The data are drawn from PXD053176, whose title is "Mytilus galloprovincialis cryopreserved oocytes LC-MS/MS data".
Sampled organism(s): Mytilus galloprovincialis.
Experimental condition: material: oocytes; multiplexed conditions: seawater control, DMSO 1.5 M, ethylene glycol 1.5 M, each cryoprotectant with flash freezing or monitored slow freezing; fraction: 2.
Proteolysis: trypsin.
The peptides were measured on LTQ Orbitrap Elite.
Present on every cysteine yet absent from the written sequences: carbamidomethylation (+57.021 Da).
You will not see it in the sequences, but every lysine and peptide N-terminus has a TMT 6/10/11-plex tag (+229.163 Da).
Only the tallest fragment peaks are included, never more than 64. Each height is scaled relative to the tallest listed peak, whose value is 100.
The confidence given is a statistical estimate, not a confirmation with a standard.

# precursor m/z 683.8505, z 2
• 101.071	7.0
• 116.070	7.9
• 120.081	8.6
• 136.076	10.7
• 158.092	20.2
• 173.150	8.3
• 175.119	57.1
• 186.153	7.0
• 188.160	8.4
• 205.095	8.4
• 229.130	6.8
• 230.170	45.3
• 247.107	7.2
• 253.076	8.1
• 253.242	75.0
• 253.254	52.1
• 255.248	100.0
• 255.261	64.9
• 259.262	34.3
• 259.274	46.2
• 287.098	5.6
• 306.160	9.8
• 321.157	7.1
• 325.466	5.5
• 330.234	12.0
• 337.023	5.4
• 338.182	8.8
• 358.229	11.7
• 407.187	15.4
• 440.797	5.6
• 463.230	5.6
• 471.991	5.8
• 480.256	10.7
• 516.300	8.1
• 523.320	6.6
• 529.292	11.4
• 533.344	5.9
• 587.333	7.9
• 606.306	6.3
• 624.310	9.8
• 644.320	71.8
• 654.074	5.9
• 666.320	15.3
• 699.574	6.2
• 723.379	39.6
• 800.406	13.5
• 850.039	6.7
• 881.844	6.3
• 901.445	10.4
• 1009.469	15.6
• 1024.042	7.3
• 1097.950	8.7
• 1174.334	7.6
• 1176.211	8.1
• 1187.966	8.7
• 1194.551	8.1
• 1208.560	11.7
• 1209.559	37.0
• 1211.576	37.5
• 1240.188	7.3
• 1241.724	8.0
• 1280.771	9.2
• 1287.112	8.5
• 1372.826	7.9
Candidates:
1. QGNDVGTQYR - 0.99
Modifications: only the fixed ones | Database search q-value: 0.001 | Measured neutral mass: 1365.686 Da
Fragment ions:
Q immonium 101.071
Y immonium 136.076
y1-NH3 158.092
y1 175.119
cleaved tag 230.170
GND internal 287.098
y2-NH3 321.157
a1 330.234
y2 338.182
b1 358.229
b3 529.292
y5 624.310
b4 644.320
y6 723.379
b6 800.406
y9 1009.469